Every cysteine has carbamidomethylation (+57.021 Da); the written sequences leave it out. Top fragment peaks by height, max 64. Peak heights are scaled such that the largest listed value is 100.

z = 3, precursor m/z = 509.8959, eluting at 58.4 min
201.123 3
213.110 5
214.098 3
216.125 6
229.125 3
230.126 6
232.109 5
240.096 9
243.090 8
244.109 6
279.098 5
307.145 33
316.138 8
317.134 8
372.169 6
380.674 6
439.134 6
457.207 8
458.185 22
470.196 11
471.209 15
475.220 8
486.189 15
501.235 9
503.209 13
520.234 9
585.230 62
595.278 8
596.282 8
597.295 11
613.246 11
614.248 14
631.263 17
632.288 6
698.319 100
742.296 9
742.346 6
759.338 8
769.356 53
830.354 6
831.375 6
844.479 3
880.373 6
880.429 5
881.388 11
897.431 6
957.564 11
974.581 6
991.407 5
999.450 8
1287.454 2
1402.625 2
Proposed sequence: QMGWQQALDYCK
Match confidence: 99%
Other contenders: nothing close
Formula: C66H98N18O20S2; Precursor error: +0.8 ppm; Bond coverage: 6 of 11; Protein match: C-type lectin domain-containing protein (LOC110491340, A0A060XZ77); Species: Oncorhynchus mykiss; Stretches of unproven order: Q1-W4, D9-Y10, C11-K12
Peak annotations: [(232.109, "a2"), (244.109, "internal GW"), (279.098, "internal DY"), (307.145, "y2"), (372.169, "internal GWQ"), (486.189, "b4-NH3"), (503.209, "b4"), (585.230, "y4"), (613.246, "b5-H2O"), (614.248, "b5-NH3"), (631.263, "b5"), (698.319, "y5"), (742.296, "b6-NH3"), (759.338, "b6"), (769.356, "y6"), (830.354, "b7"), (880.373, "y7-NH3"), (897.431, "y7")]

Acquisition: Organism(s): Oncorhynchus mykiss. Sample details: material: posterior intestinal mucosa; treatment: mock exposure (sterile tryptic soya broth); time: 3 days post exposure; extract: FASP tryptic digest. The enzyme used for digestion was trypsin. Analysis was carried out on TripleTOF 5600.